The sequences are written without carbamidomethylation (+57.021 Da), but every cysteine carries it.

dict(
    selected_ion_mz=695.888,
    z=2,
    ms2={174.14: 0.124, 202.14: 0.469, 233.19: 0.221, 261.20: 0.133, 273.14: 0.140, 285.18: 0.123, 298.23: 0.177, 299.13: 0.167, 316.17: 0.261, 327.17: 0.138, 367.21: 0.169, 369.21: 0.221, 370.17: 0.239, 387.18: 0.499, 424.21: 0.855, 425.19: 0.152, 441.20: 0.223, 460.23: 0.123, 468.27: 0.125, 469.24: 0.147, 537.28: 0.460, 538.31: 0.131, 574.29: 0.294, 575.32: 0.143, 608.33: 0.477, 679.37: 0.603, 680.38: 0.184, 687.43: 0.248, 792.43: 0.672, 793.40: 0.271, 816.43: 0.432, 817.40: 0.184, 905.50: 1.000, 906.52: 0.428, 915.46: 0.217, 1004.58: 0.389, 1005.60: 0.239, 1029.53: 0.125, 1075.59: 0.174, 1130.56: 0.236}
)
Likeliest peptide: NSNAVLLAAIGGYK
Probability correct: 99%
Close rivals: none in contention
Chemical formula: C62H103N17O19; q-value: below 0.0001; Organism: Trichodesmium erythraeum; Neutral mass: 1389.761 Da; Residues whose order the peaks leave open: N1-S2, G12-K14
Identified fragments: y9 = 905.50 | y4 = 424.21 | y8 = 792.43 | y7 = 679.37 | b4 = 387.18 | y6 = 608.33 | b2 = 202.14 | y5 = 537.28 | y9 iso1 = 906.52 | y10 = 1004.58 | y8 iso1 = 793.40 | b3 = 316.17 | b4-NH3 = 370.17 | y10 iso1 = 1005.60 | b4-H2O = 369.21 | y7 iso1 = 680.38 | b3-H2O = 298.23 | y11 = 1075.59 | y3 = 367.21 | y4 iso1 = 425.19 | b5-NH3 = 469.24 | y5 iso1 = 538.31 | b5-H2O = 468.27 | a2 = 174.14

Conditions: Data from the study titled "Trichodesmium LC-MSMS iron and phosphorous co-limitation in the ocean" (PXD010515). Organism of origin: Trichodesmium erythraeum IMS101. Experimental condition: strain: IMS101. Enzyme: trypsin. Acquisition instrument: Orbitrap Fusion. Fragment masses are of low resolution, good to about 0.5 m/z.